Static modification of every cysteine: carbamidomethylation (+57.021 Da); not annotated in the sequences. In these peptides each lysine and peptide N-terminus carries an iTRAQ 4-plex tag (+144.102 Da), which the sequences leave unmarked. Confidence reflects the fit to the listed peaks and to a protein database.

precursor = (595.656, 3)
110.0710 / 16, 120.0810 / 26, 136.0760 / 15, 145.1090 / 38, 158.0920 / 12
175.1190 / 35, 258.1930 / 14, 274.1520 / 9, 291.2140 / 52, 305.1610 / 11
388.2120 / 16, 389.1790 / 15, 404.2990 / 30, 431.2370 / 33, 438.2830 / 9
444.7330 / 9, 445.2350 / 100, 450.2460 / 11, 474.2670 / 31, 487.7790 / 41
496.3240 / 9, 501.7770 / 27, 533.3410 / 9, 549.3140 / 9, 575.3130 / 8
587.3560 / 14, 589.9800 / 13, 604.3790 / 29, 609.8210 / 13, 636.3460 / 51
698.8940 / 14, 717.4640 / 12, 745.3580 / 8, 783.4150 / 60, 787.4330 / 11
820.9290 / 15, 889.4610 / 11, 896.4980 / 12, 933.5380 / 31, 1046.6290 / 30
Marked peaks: 175.1190 (y1) | 450.2460 (y3) | 549.3140 (y4) | 636.3460 (y5) | 783.4150 (y6) | 896.4980 (y7) | 698.8940 (y10^2) | 274.1520 (b1) | 389.1790 (b2) | 388.2120 (b4^2) | 889.4610 (b5) | 445.2350 (b5^2) | 501.7770 (b6^2) | 575.3130 (b7^2) | 158.0920 (y1-17) | 305.1610 (y2-17) | 609.8210 (b8-18^2) | 589.9800 (p-17^3) | 120.0810 (imm(F)) | 145.1090 (whole tag)
Putative peptide: EDKNNLFSVQFR
Chance of being right: 99%
Modified residues: only the fixed ones; Explained intensity: 54%; Cleavages seen: 9 of 11; Source protein: Presequence protease, mitochondrial (Pitrm1, Q8K411); Residues: 82-93; Protein's organism: Mus musculus; Measured neutral mass: 1783.946 Da; Residues the ladder does not order: K3-N4, Q10-F11

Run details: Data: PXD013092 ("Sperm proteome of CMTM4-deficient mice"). Derived from Mus musculus. Recorded for this sample: material: sperm; itraq mix: Cmtm4 knockout and wild type. The peptides come from proteins digested with trypsin. Mass spectrometer used: Q Exactive.